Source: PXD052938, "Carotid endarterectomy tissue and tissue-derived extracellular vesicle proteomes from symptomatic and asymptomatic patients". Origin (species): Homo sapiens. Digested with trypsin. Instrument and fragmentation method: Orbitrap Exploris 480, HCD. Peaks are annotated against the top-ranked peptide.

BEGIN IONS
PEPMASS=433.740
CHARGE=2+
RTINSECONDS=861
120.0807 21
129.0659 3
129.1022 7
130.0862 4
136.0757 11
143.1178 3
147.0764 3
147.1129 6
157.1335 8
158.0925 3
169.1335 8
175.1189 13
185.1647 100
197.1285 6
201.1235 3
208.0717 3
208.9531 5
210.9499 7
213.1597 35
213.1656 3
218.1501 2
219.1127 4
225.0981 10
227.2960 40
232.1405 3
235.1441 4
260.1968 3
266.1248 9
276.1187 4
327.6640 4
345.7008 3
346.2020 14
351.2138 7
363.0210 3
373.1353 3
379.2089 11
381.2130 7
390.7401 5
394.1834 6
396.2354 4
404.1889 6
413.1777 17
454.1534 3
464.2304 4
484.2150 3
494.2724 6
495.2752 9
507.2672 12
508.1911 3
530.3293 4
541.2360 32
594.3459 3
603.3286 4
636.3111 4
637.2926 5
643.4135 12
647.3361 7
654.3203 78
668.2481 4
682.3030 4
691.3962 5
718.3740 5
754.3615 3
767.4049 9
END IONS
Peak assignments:
mz,ion
276.1187,y2
413.1777,y3
484.2150,y4
541.2360,y5
654.3203,y6
327.6640,y6++
767.4049,y7
213.1597,b2
636.3111,y6-H2O
637.2926,y6-NH3
185.1647,a2
129.0659,int(GA)
266.1248,int(HQ)
379.2089,int(LGAH)
394.1834,int(GAHQ)
Candidate peptides:
1. VILGAHQE	99%
PTMs: none; Formula: C38H63N11O12; Share of listed intensity explained: 50%; Cleavages seen: 6 of 7; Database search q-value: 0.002; Cleavage: one end was not made by the enzyme